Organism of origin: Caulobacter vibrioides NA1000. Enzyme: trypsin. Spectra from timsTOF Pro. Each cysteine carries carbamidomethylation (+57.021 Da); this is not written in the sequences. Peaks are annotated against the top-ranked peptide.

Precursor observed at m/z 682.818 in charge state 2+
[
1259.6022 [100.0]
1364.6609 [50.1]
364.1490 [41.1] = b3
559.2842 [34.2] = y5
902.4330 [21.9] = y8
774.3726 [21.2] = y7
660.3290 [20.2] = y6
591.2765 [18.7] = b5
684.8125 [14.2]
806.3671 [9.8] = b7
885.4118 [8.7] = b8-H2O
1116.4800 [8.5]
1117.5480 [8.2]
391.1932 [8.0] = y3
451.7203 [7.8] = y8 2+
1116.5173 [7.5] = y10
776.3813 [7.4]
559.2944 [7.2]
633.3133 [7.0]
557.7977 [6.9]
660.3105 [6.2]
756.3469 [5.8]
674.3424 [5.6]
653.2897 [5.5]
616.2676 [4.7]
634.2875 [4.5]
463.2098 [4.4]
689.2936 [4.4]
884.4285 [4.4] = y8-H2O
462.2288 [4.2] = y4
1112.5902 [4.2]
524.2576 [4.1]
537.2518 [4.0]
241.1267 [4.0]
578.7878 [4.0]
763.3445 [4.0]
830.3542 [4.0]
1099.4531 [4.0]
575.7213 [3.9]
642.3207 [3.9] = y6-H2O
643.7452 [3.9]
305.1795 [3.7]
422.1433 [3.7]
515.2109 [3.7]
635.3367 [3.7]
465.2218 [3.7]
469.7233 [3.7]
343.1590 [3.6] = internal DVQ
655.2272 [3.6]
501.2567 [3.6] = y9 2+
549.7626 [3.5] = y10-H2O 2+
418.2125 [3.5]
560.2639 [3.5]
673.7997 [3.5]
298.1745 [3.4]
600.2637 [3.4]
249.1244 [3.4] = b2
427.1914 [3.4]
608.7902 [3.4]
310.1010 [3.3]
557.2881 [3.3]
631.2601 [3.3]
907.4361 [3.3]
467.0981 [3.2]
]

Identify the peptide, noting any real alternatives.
{"TFDVQNTPASER": 0.90}